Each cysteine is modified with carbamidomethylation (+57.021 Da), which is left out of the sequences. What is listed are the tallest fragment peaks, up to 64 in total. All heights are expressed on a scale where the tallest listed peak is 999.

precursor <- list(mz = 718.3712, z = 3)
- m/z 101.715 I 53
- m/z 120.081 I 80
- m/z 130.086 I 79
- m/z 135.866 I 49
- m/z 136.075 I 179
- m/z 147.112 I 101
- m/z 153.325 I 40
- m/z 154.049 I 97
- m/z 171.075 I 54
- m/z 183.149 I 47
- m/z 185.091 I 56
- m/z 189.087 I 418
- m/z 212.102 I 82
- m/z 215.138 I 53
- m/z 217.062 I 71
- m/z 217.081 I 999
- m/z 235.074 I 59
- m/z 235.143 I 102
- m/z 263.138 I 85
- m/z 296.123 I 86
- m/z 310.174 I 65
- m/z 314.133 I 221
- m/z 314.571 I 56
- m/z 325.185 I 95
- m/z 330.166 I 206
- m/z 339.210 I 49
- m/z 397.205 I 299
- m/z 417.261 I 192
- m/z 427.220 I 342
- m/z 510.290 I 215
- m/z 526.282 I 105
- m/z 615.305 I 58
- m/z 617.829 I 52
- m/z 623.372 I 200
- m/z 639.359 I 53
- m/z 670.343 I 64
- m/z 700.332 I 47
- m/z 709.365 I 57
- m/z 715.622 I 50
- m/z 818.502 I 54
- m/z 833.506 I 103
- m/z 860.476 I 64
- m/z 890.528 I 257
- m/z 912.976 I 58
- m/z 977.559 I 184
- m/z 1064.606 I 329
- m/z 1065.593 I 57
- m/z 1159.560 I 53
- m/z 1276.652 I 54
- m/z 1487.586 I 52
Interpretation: SELPSELVSM(+15.99)SSGPLLLSYK 99%
Mods: oxidation on M10; Theoretical neutral mass: 2152.0973 Da; Error: -2.6 ppm; Bond coverage: 12 of 19; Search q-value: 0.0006; Source protein: Uncharacterized protein (DDB_G0268140, Q55FF2); Position in protein: 489-508; Neutral mass: 2152.092 Da; Stretches of unproven order: S1-E2, S5-M10, P14-L15
Fragment annotation:
- m/z 101.715 I 53 [unassigned]
- m/z 120.081 I 80 [unassigned]
- m/z 130.086 I 79 [y1-NH3]
- m/z 135.866 I 49 [unassigned]
- m/z 136.075 I 179 [Y immonium]
- m/z 147.112 I 101 [y1]
- m/z 153.325 I 40 [unassigned]
- m/z 154.049 I 97 [unassigned]
- m/z 171.075 I 54 [unassigned]
- m/z 183.149 I 47 [unassigned]
- m/z 185.091 I 56 [int(PS)]
- m/z 189.087 I 418 [a2]
- m/z 212.102 I 82 [unassigned]
- m/z 215.138 I 53 [unassigned]
- m/z 217.062 I 71 [int(SM(+15.99)-H2O)]
- m/z 217.081 I 999 [b2]
- m/z 235.074 I 59 [int(SM(+15.99))]
- m/z 235.143 I 102 [unassigned]
- m/z 263.138 I 85 [unassigned]
- m/z 296.123 I 86 [int(PSE-H2O)]
- m/z 310.174 I 65 [y2]
- m/z 314.133 I 221 [int(PSE)]
- m/z 314.571 I 56 [unassigned]
- m/z 325.185 I 95 [unassigned]
- m/z 330.166 I 206 [b3]
- m/z 339.210 I 49 [unassigned]
- m/z 397.205 I 299 [y3]
- m/z 417.261 I 192 [y7²⁺]
- m/z 427.220 I 342 [b4]
- m/z 510.290 I 215 [y4]
- m/z 526.282 I 105 [int(PSELV)]
- m/z 615.305 I 58 [unassigned]
- m/z 617.829 I 52 [unassigned]
- m/z 623.372 I 200 [y5]
- m/z 639.359 I 53 [unassigned]
- m/z 670.343 I 64 [unassigned]
- m/z 700.332 I 47 [unassigned]
- m/z 709.365 I 57 [unassigned]
- m/z 715.622 I 50 [unassigned]
- m/z 818.502 I 54 [unassigned]
- m/z 833.506 I 103 [y7]
- m/z 860.476 I 64 [unassigned]
- m/z 890.528 I 257 [y8]
- m/z 912.976 I 58 [unassigned]
- m/z 977.559 I 184 [y9]
- m/z 1064.606 I 329 [y10]
- m/z 1065.593 I 57 [unassigned]
- m/z 1159.560 I 53 [unassigned]
- m/z 1276.652 I 54 [unassigned]
- m/z 1487.586 I 52 [unassigned]

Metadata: Species in the dataset: Dictyostelium discoideum and Salmonella enterica subsp. enterica serovar Typhimurium str. 14028S. Conditions of this sample: fraction: gel slice 1. Peptides were generated by digestion with trypsin. Instrument: Q Exactive, HCD.